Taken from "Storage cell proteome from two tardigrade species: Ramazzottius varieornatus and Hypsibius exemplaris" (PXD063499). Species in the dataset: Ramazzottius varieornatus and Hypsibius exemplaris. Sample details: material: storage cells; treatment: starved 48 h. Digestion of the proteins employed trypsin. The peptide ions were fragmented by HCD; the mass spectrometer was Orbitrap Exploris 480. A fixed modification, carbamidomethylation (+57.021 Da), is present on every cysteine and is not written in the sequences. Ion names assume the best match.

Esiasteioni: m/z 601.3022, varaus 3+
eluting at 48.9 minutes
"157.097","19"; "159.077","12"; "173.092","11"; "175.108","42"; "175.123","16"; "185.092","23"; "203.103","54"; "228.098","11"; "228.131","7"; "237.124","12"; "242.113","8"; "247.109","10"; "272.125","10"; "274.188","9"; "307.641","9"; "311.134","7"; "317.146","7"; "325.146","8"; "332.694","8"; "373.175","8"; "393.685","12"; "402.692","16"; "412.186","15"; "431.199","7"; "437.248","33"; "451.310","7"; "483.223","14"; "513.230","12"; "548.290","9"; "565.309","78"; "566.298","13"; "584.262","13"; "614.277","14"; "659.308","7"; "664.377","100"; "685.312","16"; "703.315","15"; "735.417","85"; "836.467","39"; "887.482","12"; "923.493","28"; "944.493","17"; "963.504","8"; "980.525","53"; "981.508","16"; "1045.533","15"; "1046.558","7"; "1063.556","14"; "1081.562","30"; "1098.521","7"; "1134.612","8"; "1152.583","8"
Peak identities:
y2	274.19
y3	437.25
y4	565.31
y5	664.38
y5++	332.69
y6	735.42
y7	836.47
y8	923.49
y9	980.53
y10	1081.56
b2	203.10
y4-NH3	548.29
y10-H2O	1063.56
b2-H2O	185.09
b3-H2O	272.13
b4-H2O	373.18
b8-H2O	703.32
a2	175.11
int TG	159.08
int TA	173.09
int ATGS	317.15
Candidates:
#1 TTSTGTTATGSTAVQYVR [confident, 99%]
PTMs: none | Molecular formula: C74H124N22O30 | Theoretical neutral mass: 1800.8854 Da | Intensity explained: 66% | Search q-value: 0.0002 | Taxon: Ramazzottius varieornatus | Precursor neutral mass: 1800.885 Da